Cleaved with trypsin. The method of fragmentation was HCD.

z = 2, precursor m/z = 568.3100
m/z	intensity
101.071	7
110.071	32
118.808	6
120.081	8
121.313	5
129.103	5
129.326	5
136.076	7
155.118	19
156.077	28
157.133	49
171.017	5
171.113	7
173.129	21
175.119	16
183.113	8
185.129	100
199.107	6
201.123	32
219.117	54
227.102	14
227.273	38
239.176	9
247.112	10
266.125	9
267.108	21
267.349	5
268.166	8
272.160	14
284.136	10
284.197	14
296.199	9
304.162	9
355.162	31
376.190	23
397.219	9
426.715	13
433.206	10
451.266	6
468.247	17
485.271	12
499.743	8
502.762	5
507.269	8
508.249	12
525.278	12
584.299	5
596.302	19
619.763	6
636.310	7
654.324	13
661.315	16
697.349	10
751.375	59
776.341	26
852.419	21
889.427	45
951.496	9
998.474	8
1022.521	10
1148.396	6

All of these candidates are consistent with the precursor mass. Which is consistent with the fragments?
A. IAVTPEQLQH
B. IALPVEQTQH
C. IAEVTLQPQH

Answer: A, IAVTPEQLQH. Count the b and y ions that match: 13 for A, 5 for B and 5 for C.

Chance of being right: 0.99
What each peak is: 101.071 = imm Q, 110.071 = imm H, 156.077 = y1, 157.133 = a2, 171.113 = int AV, 173.129 = int VT-CO, 183.113 = int VT-H2O, 185.129 = b2, 199.107 = int TP, 201.123 = int VT, 227.102 = int PE, 266.125 = y2-H2O, 267.108 = y2-NH3, 272.160 = int AVT, 284.136 = y2, 284.197 = b3, 355.162 = int PEQ, 376.190 = y6(2+), 397.219 = y3, 426.715 = y7(2+), 468.247 = int PEQL, 502.762 = y9-H2O(2+), 507.269 = y4-H2O, 508.249 = y4-NH3, 525.278 = y4, 596.302 = int PEQLQ, 636.310 = y5-H2O, 654.324 = y5, 751.375 = y6, 852.419 = y7, 951.496 = y8, 1022.521 = y9